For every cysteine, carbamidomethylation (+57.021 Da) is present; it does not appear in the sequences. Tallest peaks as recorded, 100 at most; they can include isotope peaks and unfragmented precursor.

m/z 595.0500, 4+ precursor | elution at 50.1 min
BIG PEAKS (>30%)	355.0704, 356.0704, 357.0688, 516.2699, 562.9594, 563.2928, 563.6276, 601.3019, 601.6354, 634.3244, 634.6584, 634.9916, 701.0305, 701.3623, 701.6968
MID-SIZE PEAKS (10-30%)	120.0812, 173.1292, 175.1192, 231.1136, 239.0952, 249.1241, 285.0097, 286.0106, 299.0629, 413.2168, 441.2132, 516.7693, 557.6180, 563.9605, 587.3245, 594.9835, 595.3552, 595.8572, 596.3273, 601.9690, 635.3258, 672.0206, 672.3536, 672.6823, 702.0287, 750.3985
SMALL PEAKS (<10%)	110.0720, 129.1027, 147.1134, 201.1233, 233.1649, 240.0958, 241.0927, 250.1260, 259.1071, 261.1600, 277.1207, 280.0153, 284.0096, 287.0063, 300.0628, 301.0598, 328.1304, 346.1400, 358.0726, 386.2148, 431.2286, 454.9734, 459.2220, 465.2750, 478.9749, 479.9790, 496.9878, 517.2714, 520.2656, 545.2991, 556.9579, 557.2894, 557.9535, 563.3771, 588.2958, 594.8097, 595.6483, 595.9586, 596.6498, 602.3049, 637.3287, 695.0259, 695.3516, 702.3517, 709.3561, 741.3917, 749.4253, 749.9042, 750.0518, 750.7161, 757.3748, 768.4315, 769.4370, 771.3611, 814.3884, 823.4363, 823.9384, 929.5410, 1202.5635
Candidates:
1) EFSLVDQRELEPLREMTER	secure
Elemental formula: C101H165N29O35S
Bond coverage: 9 of 18
Protein match: MOB kinase activator 3C (MOB3C, Q70IA8)
Taxon: Homo sapiens
Residues whose order the peaks leave open: Q7-E9, L10-E11, P12-E18
Fragment assignments: imm. F 120.08, internal-SL-28 173.13, y1 175.12, internal-SL 201.12, a2 249.12, a2 M+1 250.13, b2-18 259.11, b2 277.12, b3-18 346.14, b4-18 459.22, y8(2+) 516.27, y8(2+) M+1 516.77, y8(2+) M+2 517.27, y13(3+) 562.96, y13(3+) M+1 563.29, y13(3+) M+2 563.63, y13(3+) M+3 563.96, y14(3+) 601.30, y14(3+) M+1 601.64, y14(3+) M+2 601.97, y14(3+) M+3 602.30, y15(3+) 634.32, y15(3+) M+1 634.66, y15(3+) M+2 634.99, y15(3+) M+3 635.33, y10(2+) 637.33, y16(3+) 672.02, y16(3+) M+1 672.35, y16(3+) M+2 672.68, y17(3+) 701.03, y17(3+) M+1 701.36, y17(3+) M+2 701.70, y17(3+) M+3 702.03, y18(3+) 750.05

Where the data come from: The origin of the sample is Homo sapiens. The protease here was trypsin. Ion dissociation was performed by HCD.